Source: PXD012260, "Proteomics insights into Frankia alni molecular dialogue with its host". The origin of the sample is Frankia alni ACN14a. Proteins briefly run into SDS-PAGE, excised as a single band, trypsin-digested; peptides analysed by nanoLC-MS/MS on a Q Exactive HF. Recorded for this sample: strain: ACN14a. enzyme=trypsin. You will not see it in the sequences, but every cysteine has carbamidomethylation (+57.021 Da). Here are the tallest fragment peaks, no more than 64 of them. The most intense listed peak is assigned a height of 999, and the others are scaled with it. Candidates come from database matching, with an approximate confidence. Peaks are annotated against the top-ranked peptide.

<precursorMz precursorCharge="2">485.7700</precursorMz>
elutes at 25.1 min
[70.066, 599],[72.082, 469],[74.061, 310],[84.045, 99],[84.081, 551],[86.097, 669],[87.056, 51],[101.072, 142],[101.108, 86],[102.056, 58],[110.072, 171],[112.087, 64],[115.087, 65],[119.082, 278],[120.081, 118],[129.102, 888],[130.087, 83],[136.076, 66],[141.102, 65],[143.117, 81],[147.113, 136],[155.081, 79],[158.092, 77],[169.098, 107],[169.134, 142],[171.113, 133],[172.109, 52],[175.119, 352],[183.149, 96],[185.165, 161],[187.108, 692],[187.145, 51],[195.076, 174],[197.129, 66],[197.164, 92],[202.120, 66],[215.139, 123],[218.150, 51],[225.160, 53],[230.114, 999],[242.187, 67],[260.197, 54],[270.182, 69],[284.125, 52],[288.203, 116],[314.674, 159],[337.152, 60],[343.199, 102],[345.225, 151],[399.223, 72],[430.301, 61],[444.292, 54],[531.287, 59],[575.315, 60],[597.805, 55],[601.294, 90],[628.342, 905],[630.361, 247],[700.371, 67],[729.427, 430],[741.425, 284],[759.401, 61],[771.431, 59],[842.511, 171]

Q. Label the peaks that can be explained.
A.
- y1, 175.119
- y3, 345.225
- y5, 531.287
- y6, 628.342
- y6^2+, 314.674
- y7, 741.425
- b2, 230.114
- b3, 343.199
- y1-17, 158.092
- a1, 74.061
- a2, 202.120
- internal-PA-28, 141.102
- internal-AV-28, 143.117
- internal-PA, 169.098
- internal-AV, 171.113
- internal-PAD, 284.125
- imm. P, 70.066
- imm. V, 72.082
- imm. Q-17, 84.045
- imm. L/I, 86.097
- imm. Q, 101.072
- imm. R-17, 112.087

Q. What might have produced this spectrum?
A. {"TQLPADAVR": 0.99}
Probable co-eluting peptide: KLVGEIVGR [z=2] - b2 242.187, y4 444.292, y6 630.361, y7 729.427, y8 842.511